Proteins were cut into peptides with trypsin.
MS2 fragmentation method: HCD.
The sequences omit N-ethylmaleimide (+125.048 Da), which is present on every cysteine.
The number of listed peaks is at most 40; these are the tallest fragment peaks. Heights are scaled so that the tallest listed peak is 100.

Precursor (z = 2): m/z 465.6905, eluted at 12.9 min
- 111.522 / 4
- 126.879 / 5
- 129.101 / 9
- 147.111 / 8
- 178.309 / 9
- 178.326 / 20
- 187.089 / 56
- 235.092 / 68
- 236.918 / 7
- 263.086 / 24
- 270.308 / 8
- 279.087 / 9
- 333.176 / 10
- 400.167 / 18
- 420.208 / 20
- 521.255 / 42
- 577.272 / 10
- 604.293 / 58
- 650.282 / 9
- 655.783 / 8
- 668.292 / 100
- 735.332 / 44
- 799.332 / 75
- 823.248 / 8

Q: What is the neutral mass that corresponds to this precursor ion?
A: Mass (neutral) 929.366 Da, computed as (m/z − 1.00728) × 2.

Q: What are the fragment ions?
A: 129.101 y1-H2O, 147.111 y1, 235.092 a2, 263.086 b2, 333.176 y3, 400.167 y7++, 420.208 y4, 521.255 y5, 604.293 y6-CH4SO, 650.282 y6-H2O, 668.292 y6, 735.332 y7-CH4SO, 799.332 y7

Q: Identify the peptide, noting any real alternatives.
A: MMM[+15.9949]TSGEK
Match confidence: 0.99

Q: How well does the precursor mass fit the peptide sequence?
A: Taking 465.6901 as the calculated m/z, the error equals +0.8 ppm.